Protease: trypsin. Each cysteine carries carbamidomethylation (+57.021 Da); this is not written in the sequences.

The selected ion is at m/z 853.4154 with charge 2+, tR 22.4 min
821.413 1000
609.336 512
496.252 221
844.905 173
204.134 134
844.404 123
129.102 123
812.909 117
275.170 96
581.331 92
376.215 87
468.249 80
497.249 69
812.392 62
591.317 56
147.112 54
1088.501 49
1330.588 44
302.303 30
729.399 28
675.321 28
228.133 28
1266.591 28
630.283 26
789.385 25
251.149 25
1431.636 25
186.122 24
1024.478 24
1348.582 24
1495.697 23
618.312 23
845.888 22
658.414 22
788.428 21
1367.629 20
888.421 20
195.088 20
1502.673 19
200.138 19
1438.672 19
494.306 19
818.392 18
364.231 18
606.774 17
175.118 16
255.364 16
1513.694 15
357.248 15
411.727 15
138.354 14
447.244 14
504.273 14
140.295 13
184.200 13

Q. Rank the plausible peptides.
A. NLEM(ox)RVEAENGATAGK
Posterior probability: 0.99

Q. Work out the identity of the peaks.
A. 844.905 [prec-NH3²⁺] | 204.134 [y2] | 844.404 [prec-H2O²⁺] | 129.102 [y1-H2O] | 275.170 [y3] | 376.215 [y4] | 147.112 [y1] | 1088.501 [b9] | 1330.588 [b12] | 675.321 [y13²⁺] | 228.133 [b2] | 1266.591 [b12-CH4SO] | 630.283 [b11²⁺] | 1431.636 [b13] | 186.122 [y2-H2O] | 1495.697 [b15-CH4SO] | 618.312 [y7] | 888.421 [b7] | 1502.673 [b14] | 200.138 [a2] | 1438.672 [b14-CH4SO] | 818.392 [y9] | 447.244 [y5] | 504.273 [y6]

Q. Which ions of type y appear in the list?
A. y1, y2, y3, y4, y5, y6, y7, y9 and y13.

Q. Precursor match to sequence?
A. The calculated m/z is 853.4123, so the error is +3.6 ppm.

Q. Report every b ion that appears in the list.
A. b2, b7, b9, b11, b12, b13 and b14.

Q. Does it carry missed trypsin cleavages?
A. 1 altogether: after R5.